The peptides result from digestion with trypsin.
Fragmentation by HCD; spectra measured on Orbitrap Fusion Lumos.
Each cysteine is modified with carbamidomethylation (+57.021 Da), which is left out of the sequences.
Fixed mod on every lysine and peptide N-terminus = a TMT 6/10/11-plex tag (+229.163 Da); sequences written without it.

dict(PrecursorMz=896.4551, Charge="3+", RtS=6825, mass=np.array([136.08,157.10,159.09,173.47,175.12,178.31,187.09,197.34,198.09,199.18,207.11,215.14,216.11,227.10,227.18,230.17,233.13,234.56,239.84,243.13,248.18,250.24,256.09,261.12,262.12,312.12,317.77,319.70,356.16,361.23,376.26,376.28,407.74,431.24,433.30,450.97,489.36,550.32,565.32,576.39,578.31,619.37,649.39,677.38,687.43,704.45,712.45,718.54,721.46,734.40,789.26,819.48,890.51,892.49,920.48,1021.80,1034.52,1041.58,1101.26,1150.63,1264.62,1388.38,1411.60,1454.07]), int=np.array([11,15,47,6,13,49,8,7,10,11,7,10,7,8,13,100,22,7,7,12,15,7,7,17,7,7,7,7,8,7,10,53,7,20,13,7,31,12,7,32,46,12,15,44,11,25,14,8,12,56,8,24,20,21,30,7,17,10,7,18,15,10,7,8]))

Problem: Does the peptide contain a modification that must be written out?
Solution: None.

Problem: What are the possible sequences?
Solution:
* NSFVGWNTEWSPYADQSIK [99%]

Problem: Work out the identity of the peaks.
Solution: {"intact tag": 230.17, "b5": 734.40, "y1": 376.28, "W immonium": 159.09, "b3": 578.31, "b4": 677.38, "y3": 576.39, "y2": 489.36, "b6": 920.48, "y4": 704.45, "y5": 819.48, "int PY-CO": 233.13, "a6": 892.49, "y6": 890.51, "b2": 431.24, "y8": 1150.63, "b7": 1034.52, "int PY": 261.12, "b9": 1264.62, "int VG": 157.10, "a4": 649.39, "a3": 550.32, "y4-NH3": 687.43, "Y immonium": 136.08}

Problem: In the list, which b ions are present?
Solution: b2, b3, b4, b5, b6, b7 and b9.